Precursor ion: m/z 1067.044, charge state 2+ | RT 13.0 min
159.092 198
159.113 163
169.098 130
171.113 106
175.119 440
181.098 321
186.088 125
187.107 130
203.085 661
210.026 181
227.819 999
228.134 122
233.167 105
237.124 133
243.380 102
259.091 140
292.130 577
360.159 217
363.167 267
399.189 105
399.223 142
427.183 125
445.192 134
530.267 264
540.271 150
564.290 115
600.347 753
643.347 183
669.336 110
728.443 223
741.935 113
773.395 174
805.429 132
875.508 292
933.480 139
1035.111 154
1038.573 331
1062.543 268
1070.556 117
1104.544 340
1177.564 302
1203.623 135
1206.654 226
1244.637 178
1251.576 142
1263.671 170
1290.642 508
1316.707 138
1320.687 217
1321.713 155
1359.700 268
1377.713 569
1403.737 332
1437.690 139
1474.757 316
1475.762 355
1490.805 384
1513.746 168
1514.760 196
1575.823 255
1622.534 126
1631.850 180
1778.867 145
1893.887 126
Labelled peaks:
175.119,y1
564.290,y4
805.429,y6
933.480,y7
1062.543,y8
1177.564,y9
1290.642,y10
1403.737,y11
1474.757,y12
1575.823,y13
187.107,b2
445.192,b4
169.098,b2-H2O
427.183,b4-H2O
540.271,b5-H2O
159.113,a2
1475.762,y12+i
Leading candidate: SVEELTALLDEQQLNQFR 99%
Mods: none; Monoisotopic mass: 2132.0750 Da; Cleavages seen: 12 of 17; Residues whose order the peaks leave open: S1-V2, Q13-L14, N15-F17

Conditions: Protease for the digest: trypsin. The spectra were recorded on Orbitrap Exploris 240.